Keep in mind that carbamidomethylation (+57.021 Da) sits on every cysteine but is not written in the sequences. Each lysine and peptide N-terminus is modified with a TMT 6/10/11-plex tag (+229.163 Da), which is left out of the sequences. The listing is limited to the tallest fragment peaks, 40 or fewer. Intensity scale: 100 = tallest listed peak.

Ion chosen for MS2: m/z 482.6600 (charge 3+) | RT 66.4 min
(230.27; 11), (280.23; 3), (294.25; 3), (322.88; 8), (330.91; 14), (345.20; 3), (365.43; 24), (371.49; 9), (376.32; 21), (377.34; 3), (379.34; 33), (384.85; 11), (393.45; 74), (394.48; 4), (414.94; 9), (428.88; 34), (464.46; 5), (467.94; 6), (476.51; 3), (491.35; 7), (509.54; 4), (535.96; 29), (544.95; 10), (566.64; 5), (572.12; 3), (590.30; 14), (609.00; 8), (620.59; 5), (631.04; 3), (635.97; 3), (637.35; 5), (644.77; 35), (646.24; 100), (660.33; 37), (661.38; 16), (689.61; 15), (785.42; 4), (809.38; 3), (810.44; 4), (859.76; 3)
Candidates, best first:
#1 KGIVVDK, 99%
Mods: only the fixed ones
Formula: C58[13C]12H123N12[15N]3O16
Precursor mass error: -0.3 ppm
Cleavages seen: 6 of 6
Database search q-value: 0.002
Organism: Paratrimastix pyriformis
Order not fixed by the main ion series: none
What each peak is: 294.25 b(1) 2+; 322.88 b(2) 2+; 345.20 y(4) 2+; 376.32 y(1); 377.34 y(1) isotope; 379.34 b(3) 2+; 428.88 b(4) 2+; 491.35 y(2); 535.96 b(6) 2+; 590.30 y(3); 644.77 b(2); 689.61 y(4); 859.76 y(6)

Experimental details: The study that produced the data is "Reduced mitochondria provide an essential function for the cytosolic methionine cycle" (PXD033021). The sample analysed here came from Paratrimastix pyriformis. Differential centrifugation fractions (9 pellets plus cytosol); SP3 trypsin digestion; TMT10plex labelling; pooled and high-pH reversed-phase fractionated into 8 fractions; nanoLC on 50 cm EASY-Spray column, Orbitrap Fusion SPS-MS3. The sample: material: cells; tmt channels: differential centrifugation subcellular fractions (LOPIT). Proteins were subjected to digestion with trypsin. Acquisition: CID on Orbitrap Fusion. MS2 resolution: low (0.5 m/z tolerance).